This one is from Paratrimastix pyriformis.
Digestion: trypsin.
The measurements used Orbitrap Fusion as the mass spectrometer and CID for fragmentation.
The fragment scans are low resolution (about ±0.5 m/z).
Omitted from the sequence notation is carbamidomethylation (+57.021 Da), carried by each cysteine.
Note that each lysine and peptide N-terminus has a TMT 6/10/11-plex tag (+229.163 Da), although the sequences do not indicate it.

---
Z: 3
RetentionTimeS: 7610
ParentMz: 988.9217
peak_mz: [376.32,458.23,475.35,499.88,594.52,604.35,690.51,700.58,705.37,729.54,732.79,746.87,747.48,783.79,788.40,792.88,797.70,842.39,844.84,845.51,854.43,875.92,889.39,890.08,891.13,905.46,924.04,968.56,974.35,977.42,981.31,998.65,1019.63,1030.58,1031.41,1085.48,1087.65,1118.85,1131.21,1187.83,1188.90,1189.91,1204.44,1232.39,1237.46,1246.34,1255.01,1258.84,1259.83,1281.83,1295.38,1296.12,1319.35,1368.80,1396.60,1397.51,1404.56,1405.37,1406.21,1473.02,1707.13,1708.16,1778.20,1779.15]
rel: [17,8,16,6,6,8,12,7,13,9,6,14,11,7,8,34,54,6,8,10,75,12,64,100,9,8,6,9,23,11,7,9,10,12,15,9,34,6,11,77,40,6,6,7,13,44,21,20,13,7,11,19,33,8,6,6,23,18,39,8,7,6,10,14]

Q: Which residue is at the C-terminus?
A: Lysine, written K.

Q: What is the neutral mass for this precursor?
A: From (m/z − 1.00728) × 3 we get 2963.743 Da.

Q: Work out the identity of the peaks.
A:
  376.32 y1
  475.35 y2
  604.35 y3
  705.37 y4
  905.46 y6
  1019.63 y7
  1187.83 y9
  594.52 y9++
  1258.84 y10
  1473.02 y12
  1118.85 y19++
  458.23 b2
  729.54 b5
  842.39 b6
  998.65 b7
  499.88 b7++
  690.51 b11++
  797.70 b13++
  1707.13 b14
  854.43 b14++
  1778.20 b15
  889.39 b15++
  1030.58 b18++
  1087.65 b19++
  1295.38 b23++
  845.51 b14-H2O++ or b14-NH3++
  1188.90 y9 isotope
  1259.83 y10 isotope
  1708.16 b14 isotope

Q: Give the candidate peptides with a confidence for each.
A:
1. VETGILRPGQVITIAPANLSTEVK: 99%

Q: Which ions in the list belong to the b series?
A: b2, b5, b6, b7, b11, b13, b14, b15, b18, b19 and b23.